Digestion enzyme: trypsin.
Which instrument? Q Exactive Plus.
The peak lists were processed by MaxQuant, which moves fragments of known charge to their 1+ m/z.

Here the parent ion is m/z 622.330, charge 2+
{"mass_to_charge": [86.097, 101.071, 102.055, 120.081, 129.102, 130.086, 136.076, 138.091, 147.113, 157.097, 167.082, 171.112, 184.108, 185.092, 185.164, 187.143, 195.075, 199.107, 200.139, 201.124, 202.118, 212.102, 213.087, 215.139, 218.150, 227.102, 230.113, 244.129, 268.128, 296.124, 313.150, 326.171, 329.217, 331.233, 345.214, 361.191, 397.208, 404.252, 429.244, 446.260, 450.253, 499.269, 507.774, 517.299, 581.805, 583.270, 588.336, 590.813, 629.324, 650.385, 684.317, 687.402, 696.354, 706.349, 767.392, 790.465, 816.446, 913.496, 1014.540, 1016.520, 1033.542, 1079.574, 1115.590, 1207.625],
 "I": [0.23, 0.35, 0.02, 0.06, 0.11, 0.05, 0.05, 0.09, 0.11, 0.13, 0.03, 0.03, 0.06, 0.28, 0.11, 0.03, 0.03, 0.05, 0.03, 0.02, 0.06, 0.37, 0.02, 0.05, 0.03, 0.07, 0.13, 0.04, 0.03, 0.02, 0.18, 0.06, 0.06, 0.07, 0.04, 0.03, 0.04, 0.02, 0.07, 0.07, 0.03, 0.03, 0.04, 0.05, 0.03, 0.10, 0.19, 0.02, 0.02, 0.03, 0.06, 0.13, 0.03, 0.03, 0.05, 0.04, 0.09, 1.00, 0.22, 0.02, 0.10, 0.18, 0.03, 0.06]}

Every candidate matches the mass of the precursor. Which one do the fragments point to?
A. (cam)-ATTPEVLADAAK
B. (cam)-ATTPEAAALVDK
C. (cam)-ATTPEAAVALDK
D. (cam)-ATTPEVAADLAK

Choice D ((cam)-ATTPEVAADLAK). b and y ions with a match: 10 for A, 8 for B, 9 for C and 13 for D.

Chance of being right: 0.85
Interpreted peaks: 86.097 [immonium L/I]; 101.071 [a1]; 102.055 [immonium E]; 129.102 [y1-H2O]; 130.086 [y1-NH3]; 147.113 [y1]; 171.112 [int VA]; 199.107 [int TP]; 200.139 [y2-H2O]; 201.124 [y2-NH3]; 202.118 [a2]; 212.102 [b2-H2O]; 218.150 [y2]; 227.102 [int PE]; 230.113 [b2]; 313.150 [b3-H2O]; 326.171 [int PEV]; 331.233 [y3]; 397.208 [int PEVA]; 446.260 [y4]; 507.774 [y10^2]; 517.299 [y5]; 583.270 [int PEVAAD]; 588.336 [y6]; 687.402 [y7]; 816.446 [y8]; 913.496 [y9]; 1014.540 [y10]; 1115.590 [y11]